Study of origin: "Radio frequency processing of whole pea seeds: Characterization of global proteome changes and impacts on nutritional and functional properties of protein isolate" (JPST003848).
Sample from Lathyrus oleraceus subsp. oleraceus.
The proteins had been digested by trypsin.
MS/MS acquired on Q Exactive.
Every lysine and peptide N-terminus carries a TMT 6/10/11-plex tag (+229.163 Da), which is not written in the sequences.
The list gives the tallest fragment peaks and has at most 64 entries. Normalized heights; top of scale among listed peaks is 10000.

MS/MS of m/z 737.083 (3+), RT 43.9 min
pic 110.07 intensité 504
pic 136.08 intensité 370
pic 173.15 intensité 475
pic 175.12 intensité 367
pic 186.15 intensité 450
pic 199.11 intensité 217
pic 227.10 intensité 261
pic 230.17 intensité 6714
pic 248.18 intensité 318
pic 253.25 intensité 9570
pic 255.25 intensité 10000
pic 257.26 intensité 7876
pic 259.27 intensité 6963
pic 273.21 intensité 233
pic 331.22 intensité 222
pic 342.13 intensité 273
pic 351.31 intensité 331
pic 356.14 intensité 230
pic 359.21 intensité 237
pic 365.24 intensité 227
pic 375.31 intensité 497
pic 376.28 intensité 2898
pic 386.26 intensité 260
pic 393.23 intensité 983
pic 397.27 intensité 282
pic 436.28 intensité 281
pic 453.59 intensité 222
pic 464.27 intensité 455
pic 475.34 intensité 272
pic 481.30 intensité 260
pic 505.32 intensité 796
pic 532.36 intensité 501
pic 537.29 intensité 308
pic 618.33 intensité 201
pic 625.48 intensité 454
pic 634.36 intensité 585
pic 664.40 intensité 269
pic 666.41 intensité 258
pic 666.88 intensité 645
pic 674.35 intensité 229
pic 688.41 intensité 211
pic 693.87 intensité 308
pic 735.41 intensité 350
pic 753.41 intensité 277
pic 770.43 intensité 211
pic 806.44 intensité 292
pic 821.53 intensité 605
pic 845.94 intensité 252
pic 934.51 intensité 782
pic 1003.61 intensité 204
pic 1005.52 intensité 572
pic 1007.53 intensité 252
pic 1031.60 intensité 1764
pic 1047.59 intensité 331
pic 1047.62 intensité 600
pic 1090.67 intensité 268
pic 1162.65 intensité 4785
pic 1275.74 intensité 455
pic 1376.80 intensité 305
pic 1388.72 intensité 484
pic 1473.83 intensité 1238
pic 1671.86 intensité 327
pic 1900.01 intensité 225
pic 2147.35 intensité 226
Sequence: YAKPEDIGAATEEK, high, 99%
PTMs: only the fixed ones
Elemental formula: C90[13C]12H164N19[15N]3O31
Calculated monoisotopic mass: 2208.2246 Da
Explained intensity: 32%
Backbone bonds with an ion: 12 of 13
From protein: E2 ubiquitin-conjugating enzyme (KIW84_045300, A0A9D5AU18)
Organism: Pisum sativum
Neutral mass: 2208.227 Da
Assignments: 230.17 (tag ion); 1162.65 (b6); 376.28 (y1); 393.23 (b1); 505.32 (y2); 934.51 (y7); 666.88 (b8++); 821.53 (b3); 1047.62 (b5); 634.36 (y3); 1388.72 (y11); 464.27 (b2); 1275.74 (b7); 136.08 (imm(Y)); 735.41 (y4); 1047.59 (y8); 806.44 (y5); 436.28 (a2); 342.13 (int PED); 365.24 (a1)